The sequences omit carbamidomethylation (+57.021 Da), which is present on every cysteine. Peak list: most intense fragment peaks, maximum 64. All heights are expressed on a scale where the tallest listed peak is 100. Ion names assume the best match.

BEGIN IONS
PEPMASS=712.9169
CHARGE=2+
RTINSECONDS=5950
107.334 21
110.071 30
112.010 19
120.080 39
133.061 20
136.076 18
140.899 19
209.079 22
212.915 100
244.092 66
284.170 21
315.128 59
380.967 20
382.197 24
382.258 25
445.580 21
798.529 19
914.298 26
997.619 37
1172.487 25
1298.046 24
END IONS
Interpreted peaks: 284.170 y2, 997.619 y9, 244.092 b2, 315.128 b3, 110.071 H immonium, 120.080 F immonium
Candidate peptides: {"DQAIGLLVAIFHK": "80%", "something unlisted": "20%"}

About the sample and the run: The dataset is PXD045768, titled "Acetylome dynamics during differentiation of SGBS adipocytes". organism=Homo sapiens. Urea lysis, reduction/alkylation, tryptic digestion, acetyl-lysine peptide immunoaffinity enrichment (PTMScan); label-free nanoLC C18 170 min gradient, Q Exactive HF positive-mode DDA top 10. Conditions of this sample: strain: SGBS; material: differentiating adipocytes (cells); treatment: adipogenic differentiation; extract: acetyl-lysine immunoaffinity enriched peptides. Cleavage enzyme: trypsin. Instrument: Q Exactive HF.